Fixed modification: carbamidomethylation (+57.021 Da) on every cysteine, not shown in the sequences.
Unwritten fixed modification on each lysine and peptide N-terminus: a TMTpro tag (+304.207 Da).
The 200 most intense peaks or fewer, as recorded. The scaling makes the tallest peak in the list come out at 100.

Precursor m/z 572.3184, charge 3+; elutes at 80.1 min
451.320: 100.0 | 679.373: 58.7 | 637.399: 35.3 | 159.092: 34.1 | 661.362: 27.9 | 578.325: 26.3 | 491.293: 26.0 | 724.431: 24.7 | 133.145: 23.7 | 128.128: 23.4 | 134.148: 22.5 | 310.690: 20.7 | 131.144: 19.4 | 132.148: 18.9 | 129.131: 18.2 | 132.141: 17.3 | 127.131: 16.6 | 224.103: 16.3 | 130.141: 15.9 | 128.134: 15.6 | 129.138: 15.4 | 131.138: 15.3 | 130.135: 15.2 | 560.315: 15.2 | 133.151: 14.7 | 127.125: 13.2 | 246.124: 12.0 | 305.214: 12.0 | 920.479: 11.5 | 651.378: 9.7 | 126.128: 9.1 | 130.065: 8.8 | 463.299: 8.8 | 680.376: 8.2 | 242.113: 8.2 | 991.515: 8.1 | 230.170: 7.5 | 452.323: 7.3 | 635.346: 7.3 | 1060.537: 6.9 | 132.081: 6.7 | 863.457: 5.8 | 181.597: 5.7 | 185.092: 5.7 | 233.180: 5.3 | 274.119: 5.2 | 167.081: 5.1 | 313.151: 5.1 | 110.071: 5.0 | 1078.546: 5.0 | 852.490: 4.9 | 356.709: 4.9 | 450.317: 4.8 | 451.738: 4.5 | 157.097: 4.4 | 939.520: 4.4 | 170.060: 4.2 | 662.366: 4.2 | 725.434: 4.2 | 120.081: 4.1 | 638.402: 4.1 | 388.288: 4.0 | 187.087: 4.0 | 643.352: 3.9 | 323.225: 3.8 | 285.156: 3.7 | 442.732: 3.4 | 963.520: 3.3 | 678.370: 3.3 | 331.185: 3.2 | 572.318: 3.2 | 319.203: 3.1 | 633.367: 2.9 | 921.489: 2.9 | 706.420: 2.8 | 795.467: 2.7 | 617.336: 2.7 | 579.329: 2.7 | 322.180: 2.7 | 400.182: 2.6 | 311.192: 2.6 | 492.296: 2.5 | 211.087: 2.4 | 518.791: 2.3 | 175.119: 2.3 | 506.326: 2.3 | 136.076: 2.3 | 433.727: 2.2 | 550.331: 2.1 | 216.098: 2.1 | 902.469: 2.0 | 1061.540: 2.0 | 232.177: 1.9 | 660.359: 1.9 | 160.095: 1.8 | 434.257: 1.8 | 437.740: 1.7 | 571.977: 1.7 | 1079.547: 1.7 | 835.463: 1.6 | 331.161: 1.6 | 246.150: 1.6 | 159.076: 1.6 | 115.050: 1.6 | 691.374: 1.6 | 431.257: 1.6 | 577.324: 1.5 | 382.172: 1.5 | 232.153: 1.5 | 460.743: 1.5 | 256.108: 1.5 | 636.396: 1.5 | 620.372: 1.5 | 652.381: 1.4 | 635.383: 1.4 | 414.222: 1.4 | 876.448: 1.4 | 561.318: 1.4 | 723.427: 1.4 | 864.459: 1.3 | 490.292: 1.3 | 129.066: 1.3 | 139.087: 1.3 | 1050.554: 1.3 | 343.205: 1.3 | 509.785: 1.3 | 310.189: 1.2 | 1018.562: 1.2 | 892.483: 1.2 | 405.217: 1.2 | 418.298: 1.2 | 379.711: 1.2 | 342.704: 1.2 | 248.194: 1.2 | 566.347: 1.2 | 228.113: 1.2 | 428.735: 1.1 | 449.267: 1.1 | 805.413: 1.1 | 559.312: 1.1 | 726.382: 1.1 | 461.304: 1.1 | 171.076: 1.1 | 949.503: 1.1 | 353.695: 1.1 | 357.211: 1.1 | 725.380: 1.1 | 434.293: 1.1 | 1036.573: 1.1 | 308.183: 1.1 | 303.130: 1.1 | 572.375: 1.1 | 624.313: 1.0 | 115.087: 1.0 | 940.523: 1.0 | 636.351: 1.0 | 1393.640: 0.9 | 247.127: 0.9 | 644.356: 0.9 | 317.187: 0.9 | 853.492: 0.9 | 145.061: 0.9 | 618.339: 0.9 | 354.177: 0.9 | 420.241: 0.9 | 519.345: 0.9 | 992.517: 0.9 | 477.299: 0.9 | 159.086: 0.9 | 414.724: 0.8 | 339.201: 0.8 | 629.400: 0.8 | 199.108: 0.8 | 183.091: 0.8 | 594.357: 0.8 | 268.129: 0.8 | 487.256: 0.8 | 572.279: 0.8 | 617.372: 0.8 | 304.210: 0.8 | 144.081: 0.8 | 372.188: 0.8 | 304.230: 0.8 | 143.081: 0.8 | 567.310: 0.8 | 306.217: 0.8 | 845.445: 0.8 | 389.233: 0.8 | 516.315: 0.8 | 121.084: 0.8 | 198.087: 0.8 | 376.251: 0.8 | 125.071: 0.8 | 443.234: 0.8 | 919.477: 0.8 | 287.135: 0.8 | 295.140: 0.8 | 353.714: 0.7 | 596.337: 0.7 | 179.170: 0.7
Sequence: WSTPSGASWK, 0.99
Monoisotopic mass: 1713.9336 Da
Share of listed intensity explained: 81%
Bond coverage: 9 of 9
From protein: Peroxisomal bifunctional enzyme (Ehhadh, Q9DBM2)
Protein positions: 279-288
Measured neutral mass: 1713.933 Da
Stretches of unproven order: none
Explained peaks: 451.320 is y_1, 637.399 is y_2, 319.203 is y_2^2, 724.431 is y_3, 795.467 is y_4, 852.490 is y_5, 939.520 is y_6, 1036.573 is y_7, 518.791 is y_7^2, 491.293 is b_1, 578.325 is b_2, 679.373 is b_3, 863.457 is b_5, 920.479 is b_6, 991.515 is b_7, 1078.546 is b_8, 434.293 is y_1-NH3, 620.372 is y_2-NH3, 310.690 is y_2-NH3^2, 706.420 is y_3-H2O, 353.714 is y_3-H2O^2, 389.233 is y_4-H2O^2, 835.463 is y_5-NH3, 1018.562 is y_7-H2O, 509.785 is y_7-H2O^2, 560.315 is b_2-H2O, 661.362 is b_3-H2O, 845.445 is b_5-H2O, 902.469 is b_6-H2O, 1060.537 is b_8-H2O, 463.299 is a_1, 550.331 is a_2, 651.378 is a_3, 892.483 is a_6, 963.520 is a_7, 1050.554 is a_8, 572.318 is parent^3, 129.066 is internal GA, 145.061 is internal SG, 157.097 is internal PS-CO, 159.076 is internal AS, 167.081 is internal PS-H2O, 185.092 is internal PS, 198.087 is internal SGA-H2O, 199.108 is internal TP, 216.098 is internal SGA, 224.103 is internal PSG-H2O, 242.113 is internal PSG, 246.124 is internal SW-CO, 256.108 is internal SW-H2O, 274.119 is internal SW, 303.130 is internal SGAS, 313.151 is internal PSGA, 400.182 is internal PSGAS, 159.092 is immonium W, 305.214 is cleaved tag, 126.128 is reporter, 127.125 is reporter, 127.131 is reporter, 128.128 is reporter, 128.134 is reporter, 129.131 is reporter, 129.138 is reporter, 130.135 is reporter, 130.141 is reporter, 131.138 is reporter, 131.144 is reporter, 132.141 is reporter, 132.148 is reporter, 133.145 is reporter, 133.151 is reporter, 134.148 is reporter, 160.095 is immonium W+i, 247.127 is internal SW-CO+i, 306.217 is cleaved tag+i, 311.192 is y_2-NH3^2+i, 452.323 is y_1+i, 492.296 is b_1+i, 561.318 is b_2-H2O+i, 579.329 is b_2+i, 638.402 is y_2+i, 652.381 is a_3+i, 662.366 is b_3-H2O+i, 680.376 is b_3+i, 725.434 is y_3+i, 853.492 is y_5+i, 864.459 is b_5+i, 921.489 is b_6+i, 940.523 is y_6+i, 992.517 is b_7+i, 1061.540 is b_8-H2O+i, 1079.547 is b_8+i

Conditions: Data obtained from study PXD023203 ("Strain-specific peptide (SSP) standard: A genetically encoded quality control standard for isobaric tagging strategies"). Species sampled: Mus musculus. Recorded for this sample: material: liver; mixed channels: liver from 8 mouse strains (129S1/SvImJ, A/J, C57BL/6J, CAST/EiJ, NOD/ShiLtJ, NZO/HlLtJ, PWK/PhJ, WSB/EiJ). Digestion protease: trypsin. The mass spectrometer used was Orbitrap Eclipse, with HCD as the fragmentation method.